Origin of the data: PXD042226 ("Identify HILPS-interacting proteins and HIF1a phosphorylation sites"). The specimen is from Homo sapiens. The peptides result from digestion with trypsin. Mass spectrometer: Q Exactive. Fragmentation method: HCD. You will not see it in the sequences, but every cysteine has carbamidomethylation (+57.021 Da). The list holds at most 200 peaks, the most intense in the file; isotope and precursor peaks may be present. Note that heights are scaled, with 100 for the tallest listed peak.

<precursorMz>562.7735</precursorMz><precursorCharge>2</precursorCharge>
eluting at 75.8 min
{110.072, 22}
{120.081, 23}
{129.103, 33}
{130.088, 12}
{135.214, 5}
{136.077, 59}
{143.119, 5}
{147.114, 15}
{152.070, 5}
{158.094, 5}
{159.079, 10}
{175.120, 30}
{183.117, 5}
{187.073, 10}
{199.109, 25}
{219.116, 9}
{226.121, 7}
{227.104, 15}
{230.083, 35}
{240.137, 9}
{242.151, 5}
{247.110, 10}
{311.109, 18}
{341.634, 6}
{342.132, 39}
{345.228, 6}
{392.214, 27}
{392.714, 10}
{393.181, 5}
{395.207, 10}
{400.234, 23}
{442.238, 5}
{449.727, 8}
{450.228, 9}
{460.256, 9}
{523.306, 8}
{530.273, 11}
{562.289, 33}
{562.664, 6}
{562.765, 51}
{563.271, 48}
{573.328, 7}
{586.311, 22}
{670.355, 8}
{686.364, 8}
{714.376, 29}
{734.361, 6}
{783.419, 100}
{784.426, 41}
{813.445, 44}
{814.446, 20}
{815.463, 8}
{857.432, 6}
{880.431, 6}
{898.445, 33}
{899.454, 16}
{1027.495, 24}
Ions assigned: y1 (175.120) | y3 (395.207) | y4 (523.306) | y5 (686.364) | y6 (783.419) | y6^2 (392.214) | y7 (898.445) | y7^2 (449.727) | y8 (1027.495) | b2 (227.104) | b3 (342.132) | y1-17 (158.094) | y7-18 (880.431) | a2 (199.109) | imm(Y) (136.077) | y6^2+i (392.714) | y6+i (784.426) | y7+i (899.454)
Candidate peptides:
1. PEDPYKGYR (prob. 99%)
Modifications: none
Chemical formula: C51H73N13O16
Error: +2.3 ppm
Cleavages seen: 7 of 8
Organism: Homo sapiens
Cleavage: one end was not made by the enzyme